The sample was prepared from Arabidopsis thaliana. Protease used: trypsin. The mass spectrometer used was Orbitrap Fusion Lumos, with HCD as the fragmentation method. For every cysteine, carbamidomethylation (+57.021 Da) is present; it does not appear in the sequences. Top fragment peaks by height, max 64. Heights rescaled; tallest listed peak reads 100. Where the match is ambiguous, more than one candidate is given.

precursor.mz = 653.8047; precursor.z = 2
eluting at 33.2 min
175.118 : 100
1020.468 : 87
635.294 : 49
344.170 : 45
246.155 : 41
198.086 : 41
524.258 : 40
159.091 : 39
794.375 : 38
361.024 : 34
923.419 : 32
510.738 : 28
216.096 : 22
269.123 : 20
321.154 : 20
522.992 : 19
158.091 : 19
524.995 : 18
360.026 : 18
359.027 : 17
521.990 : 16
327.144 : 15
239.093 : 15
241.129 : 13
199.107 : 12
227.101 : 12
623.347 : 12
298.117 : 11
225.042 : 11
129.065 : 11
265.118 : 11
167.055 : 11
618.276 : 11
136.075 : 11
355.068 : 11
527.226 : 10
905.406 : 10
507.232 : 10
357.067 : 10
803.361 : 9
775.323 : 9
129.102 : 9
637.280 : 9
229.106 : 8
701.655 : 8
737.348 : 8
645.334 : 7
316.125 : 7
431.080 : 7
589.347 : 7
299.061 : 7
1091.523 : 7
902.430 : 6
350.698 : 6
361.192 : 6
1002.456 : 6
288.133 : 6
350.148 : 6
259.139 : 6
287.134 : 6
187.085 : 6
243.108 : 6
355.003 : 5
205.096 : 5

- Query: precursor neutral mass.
  1305.595 Da = 2 × (m/z − 1.00728).

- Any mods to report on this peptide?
  None to report.

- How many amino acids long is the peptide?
  The peptide has 13 residues.

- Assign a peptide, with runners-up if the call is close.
  AGSAPEGTQFDAR [99%]

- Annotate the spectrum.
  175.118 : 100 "y1"
1020.468 : 87 "y9"
635.294 : 49 "?"
344.170 : 45 "?"
246.155 : 41 "y2"
198.086 : 41 "b3-H2O"
524.258 : 40 "?"
159.091 : 39 "?"
794.375 : 38 "y7"
361.024 : 34 "?"
923.419 : 32 "y8"
510.738 : 28 "y9 2+"
216.096 : 22 "b3"
269.123 : 20 "b4-H2O"
321.154 : 20 "?"
522.992 : 19 "?"
158.091 : 19 "y1-NH3"
524.995 : 18 "?"
360.026 : 18 "?"
359.027 : 17 "?"
521.990 : 16 "?"
327.144 : 15 "?"
239.093 : 15 "?"
241.129 : 13 "?"
199.107 : 12 "internal-PE-CO"
227.101 : 12 "internal-PE"
623.347 : 12 "?"
298.117 : 11 "?"
225.042 : 11 "?"
129.065 : 11 "b2"
265.118 : 11 "?"
167.055 : 11 "?"
618.276 : 11 "y12 2+"
136.075 : 11 "?"
355.068 : 11 "?"
527.226 : 10 "?"
905.406 : 10 "y8-H2O"
507.232 : 10 "?"
357.067 : 10 "?"
803.361 : 9 "?"
775.323 : 9 "?"
129.102 : 9 "?"
637.280 : 9 "?"
229.106 : 8 "?"
701.655 : 8 "?"
737.348 : 8 "y6"
645.334 : 7 "?"
316.125 : 7 "?"
431.080 : 7 "?"
589.347 : 7 "?"
299.061 : 7 "?"
1091.523 : 7 "?"
902.430 : 6 "?"
350.698 : 6 "?"
361.192 : 6 "?"
1002.456 : 6 "y9-H2O"
288.133 : 6 "?"
350.148 : 6 "?"
259.139 : 6 "a4"
287.134 : 6 "b4"
187.085 : 6 "?"
243.108 : 6 "?"
355.003 : 5 "?"
205.096 : 5 "?"